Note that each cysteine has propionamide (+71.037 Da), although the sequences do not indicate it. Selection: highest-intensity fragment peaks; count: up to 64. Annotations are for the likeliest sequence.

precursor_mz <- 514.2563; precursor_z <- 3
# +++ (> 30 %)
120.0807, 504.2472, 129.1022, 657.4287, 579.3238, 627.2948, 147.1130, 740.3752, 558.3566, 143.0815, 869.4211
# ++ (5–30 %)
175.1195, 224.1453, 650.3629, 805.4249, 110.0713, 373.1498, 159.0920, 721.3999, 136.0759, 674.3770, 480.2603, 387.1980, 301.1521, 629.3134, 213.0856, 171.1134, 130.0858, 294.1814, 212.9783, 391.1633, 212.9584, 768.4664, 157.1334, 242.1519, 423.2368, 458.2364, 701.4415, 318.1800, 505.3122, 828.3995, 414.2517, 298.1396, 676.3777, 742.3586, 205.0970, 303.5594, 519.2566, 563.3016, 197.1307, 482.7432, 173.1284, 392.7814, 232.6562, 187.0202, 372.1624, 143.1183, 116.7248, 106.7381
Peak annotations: y1 +K = 147.1130, y2 +F = 294.1814, y3 +W = 480.2603, y4 +M[Oxidation] = 627.2948, y5 +I = 740.3752, y6 +E = 869.4211, y8 2+ +PA = 519.2566, b2 +FG = 205.0970, b3 +I = 318.1800, b5 +AD = 504.2472, y1-H2O = 129.1022, y1-NH3 = 130.0858, y5-CH4SO = 676.3777, y6-CH4SO = 805.4249, int GIA = 242.1519, int PAE = 298.1396, imm. F = 120.0807, imm. W = 159.0920
Likeliest peptide: FGIADPAEIM[Oxidation]WFK
P(correct): 0.99
Runners-up: none
Modifications: oxidation on M10; Molecular formula: C74H105N15O19S; Calculated monoisotopic mass: 1539.7432 Da; Precursor error: +2.5 ppm; Bonds covered: 9 of 12; Protein match: Peroxisomal acyl-coenzyme A oxidase 1 (ACOX1, Q3SZP5); Protein positions: 77-89; Measured neutral mass: 1539.747 Da; Order not shown by the fragments: F1-G2, A4-D5, P6-A7

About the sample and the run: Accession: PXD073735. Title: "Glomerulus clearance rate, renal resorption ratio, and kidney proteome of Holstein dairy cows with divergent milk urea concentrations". Material from Bos taurus was analysed. The digest was prepared with trypsin. The spectra were recorded on Q Exactive HF.